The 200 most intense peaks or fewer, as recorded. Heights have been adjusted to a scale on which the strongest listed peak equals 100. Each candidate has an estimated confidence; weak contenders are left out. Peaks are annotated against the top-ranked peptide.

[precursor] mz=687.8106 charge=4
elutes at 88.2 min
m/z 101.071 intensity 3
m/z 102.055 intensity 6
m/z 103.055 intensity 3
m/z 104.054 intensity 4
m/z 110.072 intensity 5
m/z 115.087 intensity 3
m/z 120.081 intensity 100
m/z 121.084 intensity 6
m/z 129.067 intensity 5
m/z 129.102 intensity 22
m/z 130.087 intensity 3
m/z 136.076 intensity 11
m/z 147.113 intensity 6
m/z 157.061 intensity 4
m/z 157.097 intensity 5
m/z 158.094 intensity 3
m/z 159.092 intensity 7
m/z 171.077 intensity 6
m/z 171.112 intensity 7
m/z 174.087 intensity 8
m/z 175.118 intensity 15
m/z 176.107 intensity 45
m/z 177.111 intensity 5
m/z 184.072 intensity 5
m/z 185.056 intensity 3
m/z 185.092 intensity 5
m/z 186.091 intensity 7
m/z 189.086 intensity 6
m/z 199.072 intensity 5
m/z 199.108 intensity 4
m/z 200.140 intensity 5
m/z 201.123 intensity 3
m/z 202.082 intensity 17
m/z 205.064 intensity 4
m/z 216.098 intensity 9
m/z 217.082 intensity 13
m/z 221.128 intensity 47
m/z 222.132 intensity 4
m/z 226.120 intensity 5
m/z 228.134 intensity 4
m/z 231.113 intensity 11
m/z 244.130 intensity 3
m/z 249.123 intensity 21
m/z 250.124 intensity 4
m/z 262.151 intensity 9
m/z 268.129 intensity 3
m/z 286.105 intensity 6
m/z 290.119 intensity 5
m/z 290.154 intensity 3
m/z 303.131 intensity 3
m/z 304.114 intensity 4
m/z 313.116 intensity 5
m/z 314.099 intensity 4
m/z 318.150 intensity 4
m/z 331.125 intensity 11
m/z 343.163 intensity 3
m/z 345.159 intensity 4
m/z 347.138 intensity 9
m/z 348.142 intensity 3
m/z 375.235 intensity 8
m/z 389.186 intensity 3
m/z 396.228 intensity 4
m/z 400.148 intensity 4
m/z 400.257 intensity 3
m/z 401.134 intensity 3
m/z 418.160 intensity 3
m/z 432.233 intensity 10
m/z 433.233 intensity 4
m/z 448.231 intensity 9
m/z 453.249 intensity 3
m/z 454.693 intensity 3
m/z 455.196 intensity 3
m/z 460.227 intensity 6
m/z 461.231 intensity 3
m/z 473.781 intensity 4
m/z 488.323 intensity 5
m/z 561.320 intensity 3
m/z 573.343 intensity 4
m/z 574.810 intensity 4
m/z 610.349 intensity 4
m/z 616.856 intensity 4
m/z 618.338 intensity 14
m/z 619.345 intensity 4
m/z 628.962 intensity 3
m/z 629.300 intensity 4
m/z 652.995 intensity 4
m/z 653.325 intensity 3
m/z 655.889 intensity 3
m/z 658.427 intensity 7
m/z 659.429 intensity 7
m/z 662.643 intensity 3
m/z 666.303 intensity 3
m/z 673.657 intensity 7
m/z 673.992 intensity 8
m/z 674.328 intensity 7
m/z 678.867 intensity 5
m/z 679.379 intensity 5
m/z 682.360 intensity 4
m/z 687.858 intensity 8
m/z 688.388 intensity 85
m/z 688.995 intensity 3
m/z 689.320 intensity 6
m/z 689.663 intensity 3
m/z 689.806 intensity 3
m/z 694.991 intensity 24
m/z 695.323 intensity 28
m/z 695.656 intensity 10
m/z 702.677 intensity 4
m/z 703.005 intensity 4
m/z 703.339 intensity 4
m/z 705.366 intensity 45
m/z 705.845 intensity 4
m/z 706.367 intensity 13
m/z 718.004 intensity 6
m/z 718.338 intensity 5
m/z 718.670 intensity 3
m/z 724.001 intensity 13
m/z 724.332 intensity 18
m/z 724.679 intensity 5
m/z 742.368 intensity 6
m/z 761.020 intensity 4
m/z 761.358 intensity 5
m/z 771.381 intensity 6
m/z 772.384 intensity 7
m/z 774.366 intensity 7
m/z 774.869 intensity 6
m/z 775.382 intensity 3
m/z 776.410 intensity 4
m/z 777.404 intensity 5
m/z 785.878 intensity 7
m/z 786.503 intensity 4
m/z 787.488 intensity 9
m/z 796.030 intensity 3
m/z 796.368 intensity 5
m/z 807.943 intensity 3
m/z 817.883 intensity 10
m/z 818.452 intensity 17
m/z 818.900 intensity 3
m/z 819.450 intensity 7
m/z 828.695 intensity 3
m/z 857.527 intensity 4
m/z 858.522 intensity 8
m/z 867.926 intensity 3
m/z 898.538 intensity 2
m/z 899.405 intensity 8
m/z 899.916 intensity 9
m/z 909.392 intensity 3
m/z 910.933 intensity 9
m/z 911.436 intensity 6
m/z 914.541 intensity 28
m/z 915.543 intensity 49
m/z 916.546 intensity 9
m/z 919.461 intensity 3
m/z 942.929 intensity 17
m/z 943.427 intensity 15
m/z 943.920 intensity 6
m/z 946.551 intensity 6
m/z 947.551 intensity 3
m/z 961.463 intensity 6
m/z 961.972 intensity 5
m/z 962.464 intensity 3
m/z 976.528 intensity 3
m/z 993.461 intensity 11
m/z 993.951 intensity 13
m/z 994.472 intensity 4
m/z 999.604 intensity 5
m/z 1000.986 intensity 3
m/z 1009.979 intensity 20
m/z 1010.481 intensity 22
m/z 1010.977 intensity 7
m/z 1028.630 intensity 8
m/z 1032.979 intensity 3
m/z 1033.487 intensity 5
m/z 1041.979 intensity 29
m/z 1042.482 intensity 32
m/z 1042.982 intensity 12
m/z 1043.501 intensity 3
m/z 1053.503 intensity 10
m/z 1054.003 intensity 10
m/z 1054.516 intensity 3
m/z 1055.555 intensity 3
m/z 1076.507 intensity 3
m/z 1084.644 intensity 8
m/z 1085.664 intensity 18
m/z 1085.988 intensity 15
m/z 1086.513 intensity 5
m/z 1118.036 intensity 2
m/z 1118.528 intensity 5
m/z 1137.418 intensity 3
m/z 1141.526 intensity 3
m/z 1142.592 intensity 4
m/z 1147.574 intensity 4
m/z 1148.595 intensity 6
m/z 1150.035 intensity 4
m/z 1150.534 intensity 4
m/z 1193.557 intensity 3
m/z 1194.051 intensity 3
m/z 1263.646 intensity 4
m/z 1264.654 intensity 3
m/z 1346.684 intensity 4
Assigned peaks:
175.118: y1 +R
262.151: y2 +S
448.231: y3 +W
561.320: y4 +L
618.338: y5 +G
705.366: y6 +S
818.452: y7 +L
946.551: y8 +K
473.781: y8++
1148.595: y10 +SD
574.810: y10++
1263.646: y11 +D
705.845: y12++ +M[Oxidation]
774.366: y13++ +H
817.883: y14++ +S
899.405: y15++ +Y
942.929: y16++ +S
628.962: y16+++
993.461: y17++ +T
662.643: y17+++
1041.979: y18++ +P
694.991: y18+++
724.001: y19+++ +S
1150.035: y20++ +E
1193.557: y21++ +S
796.030: y21+++
249.123: b2 +FT
158.094: y1-NH3
742.368: y13-CH4SO++
910.933: y16-CH4SO++
1009.979: y18-CH4SO++
1032.979: y18-H2O++
1033.487: y18-NH3++
1076.507: y19-H2O++
1141.526: y20-NH3++
231.113: b2-H2O
345.159: b3-H2O
221.128: a2
157.097: int SP-CO
171.077: int TS-H2O
171.112: int GL
174.087: int NS-CO
184.072: int NS-H2O
185.092: int SP
189.086: int TS
199.072: int SE-H2O
199.108: int PT
201.123: int LS
202.082: int NS
216.098: int TN
217.082: int SE
244.130: int DK
286.105: int SES-H2O
303.131: int TNS
304.114: int SES
313.116: int NSE-H2O
331.125: int NSE
418.160: int NSES
102.055: imm. E
104.054: imm. M
110.072: imm. H
120.081: imm. F
136.076: imm. Y
159.092: imm. W
121.084: imm. F isotope
222.132: a2 isotope
250.124: b2 isotope
619.345: y5 isotope
629.300: y16+++ isotope
695.323: y18+++ isotope
695.656: y18+++ 2nd isotope
706.367: y6 isotope
724.332: y19+++ isotope
774.869: y13++ isotope
796.368: y21+++ isotope
819.450: y7 isotope
911.436: y16-CH4SO++ isotope
943.427: y16++ isotope
943.920: y16++ 2nd isotope
947.551: y8 isotope
1010.481: y18-CH4SO++ isotope
1010.977: y18-CH4SO++ 2nd isotope
1042.482: y18++ isotope
1042.982: y18++ 2nd isotope
1150.534: y20++ isotope
1194.051: y21++ isotope
1264.654: y11 isotope
Proposed sequence: FTNSESPTSYSHM[Oxidation]DSDKLSGLWSR (secure, 99%)
PTMs: oxidation on M13
Chemical formula: C117H174N32O43S
Monoisotopic mass: 2747.2133 Da
Intensity explained: 54%
Bond coverage: 21 of 23
Observed mass: 2747.213 Da
Order taken from the database: F1-T2, S15-D16
Likely co-fragmented peptide: AAM[Oxidation]GLGAQGLILSR, charge 2, m/z 687.38; its peaks: b3 290.119, b4 347.138, y3 375.235, y4 488.323, y6 658.427, y8 857.527, y9 914.541, y11 1084.644

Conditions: Sample species: Mus musculus. Sample conditions: genotype: wild type; material: intestine; extract: integral membrane fraction (carbonate-extracted); time: adult. Digested with trypsin.